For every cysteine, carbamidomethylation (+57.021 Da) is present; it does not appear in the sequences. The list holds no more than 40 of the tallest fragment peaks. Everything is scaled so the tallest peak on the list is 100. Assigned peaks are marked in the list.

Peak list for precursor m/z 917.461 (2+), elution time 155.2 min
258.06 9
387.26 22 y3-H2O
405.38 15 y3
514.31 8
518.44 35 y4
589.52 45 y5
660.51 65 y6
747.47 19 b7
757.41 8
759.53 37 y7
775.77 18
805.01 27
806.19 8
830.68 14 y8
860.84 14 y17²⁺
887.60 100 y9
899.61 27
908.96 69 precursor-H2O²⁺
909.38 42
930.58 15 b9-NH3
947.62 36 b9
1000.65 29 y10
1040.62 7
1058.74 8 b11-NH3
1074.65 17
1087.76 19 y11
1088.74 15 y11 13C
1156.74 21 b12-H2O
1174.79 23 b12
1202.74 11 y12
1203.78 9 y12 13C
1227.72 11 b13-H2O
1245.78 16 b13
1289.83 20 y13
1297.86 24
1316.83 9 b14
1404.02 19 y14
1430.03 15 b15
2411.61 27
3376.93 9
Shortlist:
#1 LLGFNSDSLGAVAALEEK (firm)
Chemical formula: C81H132N20O28
Monoisotopic mass: 1832.9520 Da
Cleavages seen: 13 of 17
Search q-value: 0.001
Protein match: Shikimate dehydrogenase (NADP(+)) (aroE2, A0A975BAB5)
Location: 99-116
Protein's organism: Desulfonema limicola

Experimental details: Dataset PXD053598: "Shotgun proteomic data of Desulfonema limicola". Sample species: Desulfonema limicola str. Jadebusen. The enzyme used for digestion was trypsin. For these measurements the instrument was Bruker Daltonics amaZon series. Fragments were measured at unit resolution, so match them within 0.5 m/z.